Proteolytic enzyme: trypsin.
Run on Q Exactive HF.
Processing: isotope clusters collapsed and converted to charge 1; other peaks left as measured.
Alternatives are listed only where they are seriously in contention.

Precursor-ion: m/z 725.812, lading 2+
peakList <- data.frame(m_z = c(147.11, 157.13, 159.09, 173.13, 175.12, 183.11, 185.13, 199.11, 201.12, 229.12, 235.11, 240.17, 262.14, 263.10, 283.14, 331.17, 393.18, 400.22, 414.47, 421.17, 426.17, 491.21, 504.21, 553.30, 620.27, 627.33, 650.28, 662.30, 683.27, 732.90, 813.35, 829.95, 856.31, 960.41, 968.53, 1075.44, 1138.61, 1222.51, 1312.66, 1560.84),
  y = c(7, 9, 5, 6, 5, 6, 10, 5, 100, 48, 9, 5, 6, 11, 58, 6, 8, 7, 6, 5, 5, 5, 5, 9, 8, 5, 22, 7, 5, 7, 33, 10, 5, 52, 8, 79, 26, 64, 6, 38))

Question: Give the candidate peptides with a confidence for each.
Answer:
  DLFDFYEQMDK 0.99

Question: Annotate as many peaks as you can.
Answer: 147.11 [y1], 262.14 [y2], 393.18 [y3], 650.28 [y5], 813.35 [y6], 960.41 [y7], 1075.44 [y8], 1222.51 [y9], 229.12 [b2], 491.21 [b4], 504.21 [y4-17], 620.27 [b5-18], 201.12 [a2], 235.11 [int FD-28], 263.10 [int FD], 421.17 [int YEQ], 426.17 [int DFY]

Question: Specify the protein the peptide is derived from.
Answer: General transcription and DNA repair factor IIH helicase/translocase subunit XPB (Ercc3, P49135), residues 248 to 258.

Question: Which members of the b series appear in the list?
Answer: b2 and b4.

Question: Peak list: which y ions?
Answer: y1, y2, y3, y5, y6, y7, y8 and y9.